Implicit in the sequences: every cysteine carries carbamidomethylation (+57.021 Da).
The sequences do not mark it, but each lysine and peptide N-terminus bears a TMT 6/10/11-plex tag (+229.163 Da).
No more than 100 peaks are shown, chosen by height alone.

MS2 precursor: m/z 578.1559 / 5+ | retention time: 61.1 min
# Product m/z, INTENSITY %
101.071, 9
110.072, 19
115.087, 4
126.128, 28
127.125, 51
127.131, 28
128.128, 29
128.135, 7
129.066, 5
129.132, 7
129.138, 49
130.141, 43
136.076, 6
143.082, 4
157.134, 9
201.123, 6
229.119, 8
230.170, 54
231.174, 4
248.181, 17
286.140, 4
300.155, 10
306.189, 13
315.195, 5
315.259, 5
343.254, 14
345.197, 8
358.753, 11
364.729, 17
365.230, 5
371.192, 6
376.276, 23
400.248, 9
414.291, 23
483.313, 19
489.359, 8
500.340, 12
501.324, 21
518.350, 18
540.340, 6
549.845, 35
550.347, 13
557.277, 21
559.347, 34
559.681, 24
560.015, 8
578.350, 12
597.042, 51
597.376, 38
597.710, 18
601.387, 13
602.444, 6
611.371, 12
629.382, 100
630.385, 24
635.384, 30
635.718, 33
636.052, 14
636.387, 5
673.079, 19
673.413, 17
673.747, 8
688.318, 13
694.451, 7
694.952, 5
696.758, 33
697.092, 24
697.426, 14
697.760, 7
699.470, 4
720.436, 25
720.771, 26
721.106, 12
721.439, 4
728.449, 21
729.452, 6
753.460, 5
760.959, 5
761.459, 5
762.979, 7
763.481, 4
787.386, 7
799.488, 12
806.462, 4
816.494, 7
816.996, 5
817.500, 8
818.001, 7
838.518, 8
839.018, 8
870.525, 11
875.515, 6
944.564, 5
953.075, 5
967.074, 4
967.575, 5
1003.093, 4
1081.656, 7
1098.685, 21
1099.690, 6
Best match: IASQVAALDLGYKPGVEAIRK (high, 99%)
Chemical formula: C123[13C]12H227N30[15N]3O35
Theoretical neutral mass: 2885.7311 Da
Explained intensity: 81%
Backbone bonds with an ion: 14 of 20
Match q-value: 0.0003
Species: Mus musculus
Precursor neutral mass: 2885.743 Da
Residues whose order the peaks leave open: Y12-K13, P14-E17, A18-R20
Labelled peaks: 629.38 b4; 230.17 tag ion; 597.04 y12+++; 127.13 reporter; 129.14 reporter; 130.14 reporter; 597.38 y12+++ iso1; 549.85 y8++; 559.35 y11+++; 635.72 y13+++ iso1; 696.76 y15+++; 635.38 y13+++; 128.13 reporter; 127.13 reporter; 126.13 reporter; 720.77 y16+++ iso1; 720.44 y16+++; 697.09 y15+++ iso1; 630.39 b4 iso1; 559.68 y11+++ iso1; 414.29 b2; 376.28 y1; 728.45 b5; 501.32 b3; 1098.69 y8; 673.08 y14+++; 483.31 b3-H2O; 597.71 y12+++ iso2; 673.41 y14+++ iso1; 343.25 b1; 697.43 y15+++ iso2; 636.05 y13+++ iso2; 550.35 y8++ iso1; 601.39 a4; 611.37 b4-H2O; 721.11 y16+++ iso2; 799.49 b6; 578.35 internal GYK; 358.75 y4++; 870.53 b7; 300.16 internal ALD; 101.07 imm Q; 838.52 y11++; 839.02 y11++ iso1; 673.75 y14+++ iso2; 560.02 y11+++ iso2; 229.12 internal LD; 1081.66 y8-NH3; 129.13 reporter; 697.76 y15+++ iso3; 128.14 reporter; 540.34 y10+++; 1099.69 y8 iso1; 136.08 imm Y; 729.45 b5 iso1; 201.12 internal LD-CO; 371.19 internal AALD; 315.26 a1; 636.39 y13+++ iso3; 753.46 y17+++; 115.09 internal AA-CO; 286.14 internal DLG; 143.08 internal AA; 231.17 tag ion iso1; 721.44 y16+++ iso3; 699.47 y4-NH3

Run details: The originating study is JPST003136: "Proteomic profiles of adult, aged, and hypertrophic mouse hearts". The biological source of the sample is Mus musculus. Proteins were proteolysed with trypsin. The spectra come from Q Exactive, and fragmentation was by HCD.